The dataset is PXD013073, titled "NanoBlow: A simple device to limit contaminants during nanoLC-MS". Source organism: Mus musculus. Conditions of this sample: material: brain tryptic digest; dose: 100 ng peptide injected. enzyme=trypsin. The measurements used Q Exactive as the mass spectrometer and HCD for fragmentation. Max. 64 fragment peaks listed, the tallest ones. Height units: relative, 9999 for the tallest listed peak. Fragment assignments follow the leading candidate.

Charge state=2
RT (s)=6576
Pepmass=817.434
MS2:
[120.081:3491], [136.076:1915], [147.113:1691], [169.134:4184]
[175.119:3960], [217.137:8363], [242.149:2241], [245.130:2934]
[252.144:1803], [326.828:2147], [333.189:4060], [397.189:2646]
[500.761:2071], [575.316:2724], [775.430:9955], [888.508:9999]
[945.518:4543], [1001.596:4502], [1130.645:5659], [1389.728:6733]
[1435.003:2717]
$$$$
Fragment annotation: 175.119 -> y_1; 333.189 -> y_3; 575.316 -> y_5; 775.430 -> y_7; 888.508 -> y_8; 1001.596 -> y_9; 1130.645 -> y_10; 1389.728 -> y_13; 245.130 -> b_2; 217.137 -> a_2
Potential peptides:
* LMDGSEILSLLESAR [almost certain]
Explained intensity: 67%
Bonds covered: 8 of 14
Source protein: Band 4.1-like protein 3 (Epb41l3, Q9WV92)
Protein's organism: Mus musculus
Order not fixed by the main ion series: L1-M2, D3-S5, S9-L10, L11-E12, S13-A14